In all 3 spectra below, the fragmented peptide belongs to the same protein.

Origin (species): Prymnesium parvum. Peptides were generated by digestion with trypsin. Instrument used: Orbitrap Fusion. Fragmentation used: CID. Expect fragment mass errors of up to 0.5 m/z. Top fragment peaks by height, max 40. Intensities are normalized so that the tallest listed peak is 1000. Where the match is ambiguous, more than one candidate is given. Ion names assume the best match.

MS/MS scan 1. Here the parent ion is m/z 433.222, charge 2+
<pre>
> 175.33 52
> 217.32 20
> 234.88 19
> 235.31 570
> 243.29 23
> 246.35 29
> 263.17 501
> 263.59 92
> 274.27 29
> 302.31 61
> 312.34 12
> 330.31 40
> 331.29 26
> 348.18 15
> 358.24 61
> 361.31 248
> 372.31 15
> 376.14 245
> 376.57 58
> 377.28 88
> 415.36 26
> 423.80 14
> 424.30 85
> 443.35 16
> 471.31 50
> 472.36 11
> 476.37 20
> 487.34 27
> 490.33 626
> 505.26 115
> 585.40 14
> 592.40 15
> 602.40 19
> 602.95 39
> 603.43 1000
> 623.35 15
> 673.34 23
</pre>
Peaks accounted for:
y(5) 603.43
y(4) 490.33
a(2) 235.31
b(2) 263.17
y(3) 361.31
b(3) or y(6)^2 376.14
b(4) 505.26
precursor-H2O^2 424.30
b(3)-H2O 358.24
y(5)^2 302.31
y(1) 175.33
y(2) 274.27
b(4)-H2O 487.34
b(6)-H2O 673.34
Candidates, best first: {"DFLESVR": 0.99}

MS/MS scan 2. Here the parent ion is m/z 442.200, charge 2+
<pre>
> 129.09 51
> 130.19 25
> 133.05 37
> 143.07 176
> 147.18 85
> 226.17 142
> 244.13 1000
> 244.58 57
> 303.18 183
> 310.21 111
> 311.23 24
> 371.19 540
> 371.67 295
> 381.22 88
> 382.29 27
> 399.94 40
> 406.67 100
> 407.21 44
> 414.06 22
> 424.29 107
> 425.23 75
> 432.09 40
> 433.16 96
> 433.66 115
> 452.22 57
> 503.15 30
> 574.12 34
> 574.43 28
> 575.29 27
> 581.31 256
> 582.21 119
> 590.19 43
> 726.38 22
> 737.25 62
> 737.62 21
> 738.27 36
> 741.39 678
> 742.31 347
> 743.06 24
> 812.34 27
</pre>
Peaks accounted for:
y(6) 741.39
y(6)^2 371.19
y(6) M+1 742.31
y(5) 581.31
b(3) 303.18
b(2) 143.07
y(5) M+1 582.21
y(2) 310.21
y(7)^2 406.67
precursor-H2O^2 433.16
y(3) 381.22
y(1) 147.18
b(7) 737.25
y(4) 452.22
y(1)-H2O 129.09
b(4) 432.09
b(6) 574.12
b(5) 503.15
y(3) M+1 382.29
y(7) 812.34
b(4)-H2O 414.06
Candidates, best first: {"AAC[Carbamidomethyl]EAAYK": 0.99}

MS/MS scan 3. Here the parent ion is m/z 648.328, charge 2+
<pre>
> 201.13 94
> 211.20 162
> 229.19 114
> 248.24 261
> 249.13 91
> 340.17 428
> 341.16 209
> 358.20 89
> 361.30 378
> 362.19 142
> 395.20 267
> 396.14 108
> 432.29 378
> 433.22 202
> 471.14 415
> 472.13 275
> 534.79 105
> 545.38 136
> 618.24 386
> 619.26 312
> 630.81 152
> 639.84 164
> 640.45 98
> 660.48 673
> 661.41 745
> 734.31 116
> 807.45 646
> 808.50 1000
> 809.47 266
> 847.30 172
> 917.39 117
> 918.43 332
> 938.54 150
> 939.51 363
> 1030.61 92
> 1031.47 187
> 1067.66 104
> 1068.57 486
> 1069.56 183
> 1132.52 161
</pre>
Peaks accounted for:
y(6) 660.48
y(7) 807.45
b(3)-H2O 340.17
b(4)-H2O 471.14
b(5)-H2O 618.24
y(4) 432.29
y(3) 361.30
y(2) 248.24
b(2)-H2O 211.20
y(8) 938.54
y(5) 545.38
b(8)-H2O 917.39
b(2) 229.19
y(9) 1067.66
a(2) 201.13
b(9)-H2O 1030.61
b(3) 358.20
Candidates, best first: {"EVEMFDLALTK": 0.99}

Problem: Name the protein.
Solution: Uncharacterized protein (AB1Y20_013387, A0AB34IGJ4).

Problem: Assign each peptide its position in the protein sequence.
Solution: DFLESVR (121-127), AACEAAYK (170-177), EVEMFDLALTK (182-192).

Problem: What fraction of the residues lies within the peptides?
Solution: Coverage = 26/216 residues = 12%.